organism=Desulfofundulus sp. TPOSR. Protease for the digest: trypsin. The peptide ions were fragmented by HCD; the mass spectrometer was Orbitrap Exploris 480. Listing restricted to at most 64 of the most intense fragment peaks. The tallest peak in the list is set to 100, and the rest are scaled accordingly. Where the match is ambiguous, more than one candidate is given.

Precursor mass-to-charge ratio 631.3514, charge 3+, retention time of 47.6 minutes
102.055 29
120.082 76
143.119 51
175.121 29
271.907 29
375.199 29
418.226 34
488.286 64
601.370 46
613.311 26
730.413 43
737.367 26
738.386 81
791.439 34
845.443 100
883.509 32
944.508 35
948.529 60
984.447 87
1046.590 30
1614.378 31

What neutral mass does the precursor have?
It comes to 1891.032 Da, via (m/z − 1.00728) × 3.

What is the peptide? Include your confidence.
GIFKEYPLVDELLEAR (prob. 90%)

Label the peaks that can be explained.
ion	m/z
immonium E	102.055
immonium F	120.082
a2	143.119
y1	175.121
y3	375.199
b7++	418.226
y4	488.286
y5	601.370
y6	730.413
b6	738.386
y7	845.443
y8	944.508
b8	948.529

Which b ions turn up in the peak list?
b6, b7 and b8.

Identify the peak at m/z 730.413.
m/z 730.413, ion y6, the last 6 residues (ELLEAR), charge 1+.

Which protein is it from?
Looped-hinge helix DNA binding domain-containing protein, AbrB family (SAMN02745219_03462, A0A1M6MK53, Desulfofundulus thermosubterraneus), residues 55 to 70.